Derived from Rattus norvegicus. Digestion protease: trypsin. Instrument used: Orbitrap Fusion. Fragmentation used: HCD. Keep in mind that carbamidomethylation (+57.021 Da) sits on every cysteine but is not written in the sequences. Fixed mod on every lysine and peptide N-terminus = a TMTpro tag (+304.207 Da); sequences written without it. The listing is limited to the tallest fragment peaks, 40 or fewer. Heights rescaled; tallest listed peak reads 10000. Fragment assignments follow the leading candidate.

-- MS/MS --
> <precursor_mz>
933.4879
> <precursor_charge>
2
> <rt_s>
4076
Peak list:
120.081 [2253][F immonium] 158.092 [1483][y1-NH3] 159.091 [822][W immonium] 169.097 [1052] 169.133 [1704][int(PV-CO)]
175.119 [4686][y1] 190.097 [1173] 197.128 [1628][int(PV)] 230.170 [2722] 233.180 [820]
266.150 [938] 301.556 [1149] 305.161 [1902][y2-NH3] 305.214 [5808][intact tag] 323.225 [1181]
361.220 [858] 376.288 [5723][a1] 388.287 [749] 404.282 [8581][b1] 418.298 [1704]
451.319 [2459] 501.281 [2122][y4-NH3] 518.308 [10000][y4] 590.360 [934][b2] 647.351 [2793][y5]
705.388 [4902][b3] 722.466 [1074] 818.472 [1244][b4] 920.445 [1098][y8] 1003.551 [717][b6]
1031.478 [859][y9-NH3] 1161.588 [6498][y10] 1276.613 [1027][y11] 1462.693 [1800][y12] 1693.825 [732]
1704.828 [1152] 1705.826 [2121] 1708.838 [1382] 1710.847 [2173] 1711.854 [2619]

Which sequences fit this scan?
VWDLQGSEEPVFR
Probability correct: 0.99

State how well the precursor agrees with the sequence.
The mass error is -1.7 ppm, as the calculated m/z is 933.4895.